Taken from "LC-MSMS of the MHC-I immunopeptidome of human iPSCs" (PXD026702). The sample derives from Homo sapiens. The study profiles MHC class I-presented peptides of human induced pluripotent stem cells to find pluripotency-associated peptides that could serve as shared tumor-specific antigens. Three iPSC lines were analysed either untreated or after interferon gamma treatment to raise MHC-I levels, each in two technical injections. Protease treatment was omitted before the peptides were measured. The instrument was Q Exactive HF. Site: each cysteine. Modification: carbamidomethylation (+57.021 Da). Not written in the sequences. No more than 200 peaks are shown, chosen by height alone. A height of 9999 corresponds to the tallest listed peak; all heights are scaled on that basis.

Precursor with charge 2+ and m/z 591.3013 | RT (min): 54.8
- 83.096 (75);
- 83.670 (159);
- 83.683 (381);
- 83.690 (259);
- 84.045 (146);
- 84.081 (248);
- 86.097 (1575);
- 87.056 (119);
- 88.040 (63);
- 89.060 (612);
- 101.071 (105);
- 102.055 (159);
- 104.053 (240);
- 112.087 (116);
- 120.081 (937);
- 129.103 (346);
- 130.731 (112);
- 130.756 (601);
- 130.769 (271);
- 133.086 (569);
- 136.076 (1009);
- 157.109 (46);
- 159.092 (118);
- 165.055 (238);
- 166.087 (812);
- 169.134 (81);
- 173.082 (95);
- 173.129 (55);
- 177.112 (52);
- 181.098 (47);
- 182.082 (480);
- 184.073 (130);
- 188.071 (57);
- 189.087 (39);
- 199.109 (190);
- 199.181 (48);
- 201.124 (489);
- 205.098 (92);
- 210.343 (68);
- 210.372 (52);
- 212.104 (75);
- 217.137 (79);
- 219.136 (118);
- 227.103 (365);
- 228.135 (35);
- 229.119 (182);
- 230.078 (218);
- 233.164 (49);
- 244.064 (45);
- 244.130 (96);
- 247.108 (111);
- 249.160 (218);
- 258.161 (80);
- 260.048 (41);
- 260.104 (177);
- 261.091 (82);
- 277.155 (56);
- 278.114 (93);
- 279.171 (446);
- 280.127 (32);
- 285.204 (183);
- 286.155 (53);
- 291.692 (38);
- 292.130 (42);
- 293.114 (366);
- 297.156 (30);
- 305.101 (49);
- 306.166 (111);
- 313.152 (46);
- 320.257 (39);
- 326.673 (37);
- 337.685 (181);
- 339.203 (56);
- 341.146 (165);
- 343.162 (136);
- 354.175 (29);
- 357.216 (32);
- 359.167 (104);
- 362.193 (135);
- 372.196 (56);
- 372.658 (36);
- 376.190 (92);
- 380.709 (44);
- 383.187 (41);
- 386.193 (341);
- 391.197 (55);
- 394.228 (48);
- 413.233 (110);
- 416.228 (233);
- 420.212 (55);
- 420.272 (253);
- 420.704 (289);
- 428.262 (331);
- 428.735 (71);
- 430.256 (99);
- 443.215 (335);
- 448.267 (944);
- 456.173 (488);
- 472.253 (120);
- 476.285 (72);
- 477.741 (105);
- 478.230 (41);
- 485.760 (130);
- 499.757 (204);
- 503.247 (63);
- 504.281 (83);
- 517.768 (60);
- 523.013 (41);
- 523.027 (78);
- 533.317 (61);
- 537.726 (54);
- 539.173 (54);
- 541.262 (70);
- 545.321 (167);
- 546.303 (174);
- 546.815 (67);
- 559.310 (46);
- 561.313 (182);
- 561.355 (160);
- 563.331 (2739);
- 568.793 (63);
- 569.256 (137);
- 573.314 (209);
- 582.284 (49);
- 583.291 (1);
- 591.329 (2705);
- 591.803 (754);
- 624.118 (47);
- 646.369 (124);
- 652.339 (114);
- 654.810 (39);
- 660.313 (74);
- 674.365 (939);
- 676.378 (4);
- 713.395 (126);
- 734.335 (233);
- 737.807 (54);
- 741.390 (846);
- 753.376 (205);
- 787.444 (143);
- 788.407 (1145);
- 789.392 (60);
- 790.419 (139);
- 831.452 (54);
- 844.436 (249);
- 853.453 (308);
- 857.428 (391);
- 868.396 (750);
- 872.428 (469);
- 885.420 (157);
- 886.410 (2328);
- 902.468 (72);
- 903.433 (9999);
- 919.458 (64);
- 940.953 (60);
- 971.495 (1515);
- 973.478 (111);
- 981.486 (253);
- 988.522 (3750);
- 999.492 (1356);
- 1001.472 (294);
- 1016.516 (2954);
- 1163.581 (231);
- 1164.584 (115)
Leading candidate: RKYPENDLF (prob. 99%)
Mods: none
Calculated mass: 1180.5877 Da
Precursor mass error: +0.3 ppm
Share of listed intensity explained: 58%
Backbone bonds with an ion: 7 of 8
Protein match: Lysine-specific demethylase 5A (KDM5A, P29375)
Residues: 773-781
Protein's organism: Homo sapiens
Measured neutral mass: 1180.588 Da
Order not shown by the fragments: R1-K2
Fragment matches: 903.43 = b7, 988.52 = a8, 1016.52 = b8, 886.41 = b7-17, 86.10 = imm L/I, 999.49 = b8-17, 788.41 = b6, 136.08 = imm Y, 448.27 = b3, 674.37 = b5, 120.08 = imm F, 166.09 = y1, 201.12 = DL-28 internal, 456.17 = PEND internal, 279.17 = y2, 227.10 = PE internal, 386.19 = b6-17(2+), 443.22 = b7-18(2+), 420.27 = a3, 84.08 = imm K-17, 734.34 = y6, 230.08 = ND internal, 499.76 = b8-18(2+), 199.11 = PE-28 internal, 285.20 = b2, 229.12 = DL internal, 337.69 = b5(2+), 545.32 = b4, 341.15 = PEN internal, 102.06 = imm E, 885.42 = b7-18, 84.05 = imm E-18, 569.26 = PENDL internal, 343.16 = NDL internal, 646.37 = a5, 87.06 = imm N, 112.09 = imm R-17, 430.26 = b3-18, 376.19 = y3-18, 88.04 = imm D